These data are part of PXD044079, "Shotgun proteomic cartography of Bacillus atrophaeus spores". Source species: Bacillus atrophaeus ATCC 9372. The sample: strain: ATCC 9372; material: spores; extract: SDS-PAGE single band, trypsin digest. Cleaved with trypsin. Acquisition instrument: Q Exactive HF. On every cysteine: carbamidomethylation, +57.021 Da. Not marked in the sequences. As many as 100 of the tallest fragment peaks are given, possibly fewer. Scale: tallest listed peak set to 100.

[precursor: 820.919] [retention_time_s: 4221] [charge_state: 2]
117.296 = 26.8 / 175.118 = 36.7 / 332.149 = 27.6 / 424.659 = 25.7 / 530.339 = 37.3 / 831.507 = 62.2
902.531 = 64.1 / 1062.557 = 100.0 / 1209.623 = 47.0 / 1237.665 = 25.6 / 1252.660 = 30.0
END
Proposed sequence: IGCTFCASTLGGLKR - 90%
Mods: only the fixed ones
Formula: C69H117N21O21S2
Intensity explained: 72%
Cleavages seen: 6 of 14
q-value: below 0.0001
Taxon: Bacillus atrophaeus
Precursor neutral mass: 1639.823 Da
Residues whose order the peaks leave open: I1-T4, S8-L10, G11-K14
What each peak is:
y1 175.118
y5 530.339
y8 831.507
y9 902.531
y10 1062.557
y11 1209.623